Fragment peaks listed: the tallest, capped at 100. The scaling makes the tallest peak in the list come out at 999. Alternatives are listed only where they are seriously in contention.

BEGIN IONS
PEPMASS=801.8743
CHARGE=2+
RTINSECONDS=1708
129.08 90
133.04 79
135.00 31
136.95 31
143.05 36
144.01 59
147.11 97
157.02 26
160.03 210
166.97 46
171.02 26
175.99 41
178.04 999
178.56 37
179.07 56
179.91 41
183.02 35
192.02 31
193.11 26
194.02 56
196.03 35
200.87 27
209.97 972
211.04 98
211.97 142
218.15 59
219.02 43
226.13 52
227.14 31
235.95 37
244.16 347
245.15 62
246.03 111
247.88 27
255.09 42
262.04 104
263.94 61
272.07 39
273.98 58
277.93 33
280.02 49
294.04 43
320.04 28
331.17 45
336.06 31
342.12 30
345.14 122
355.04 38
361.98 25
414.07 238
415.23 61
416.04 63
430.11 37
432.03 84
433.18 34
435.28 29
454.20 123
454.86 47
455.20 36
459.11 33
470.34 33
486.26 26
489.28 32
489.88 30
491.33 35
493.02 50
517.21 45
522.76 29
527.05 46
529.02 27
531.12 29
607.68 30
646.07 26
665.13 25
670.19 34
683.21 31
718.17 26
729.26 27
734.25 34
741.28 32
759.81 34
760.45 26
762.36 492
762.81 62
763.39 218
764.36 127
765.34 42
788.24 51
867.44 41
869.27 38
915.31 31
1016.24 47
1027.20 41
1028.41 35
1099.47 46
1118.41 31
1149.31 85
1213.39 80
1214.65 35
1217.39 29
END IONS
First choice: NSC(cam)AADDKATDPLPK [90%]
Modifications: carbamidomethylation on C3 | Molecular formula: C65H107N19O26S | Calculated mass: 1601.7355 Da | Error: -0.9 ppm | Intensity explained: 16% | Bond coverage: 8 of 14 | Neutral mass: 1601.734 Da | Residues the ladder does not order: N1-C3, T10-D11, P12-L13
Peak identities: 147.11 is y1, 244.16 is y2, 454.20 is y4, 670.19 is y6, 741.28 is y7, 1099.47 is y10, 361.98 is b3, 734.25 is b7, 432.03 is b8 2+, 1149.31 is b11, 129.08 is y1-H2O, 226.13 is y2-H2O, 345.14 is b3-NH3, 416.04 is b4-NH3, 486.26 is b5-H2O, 915.31 is b9-H2O

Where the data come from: For digestion, trypsin was used. The peptide ions were fragmented by HCD. The fragment scans are low resolution (about ±0.5 m/z).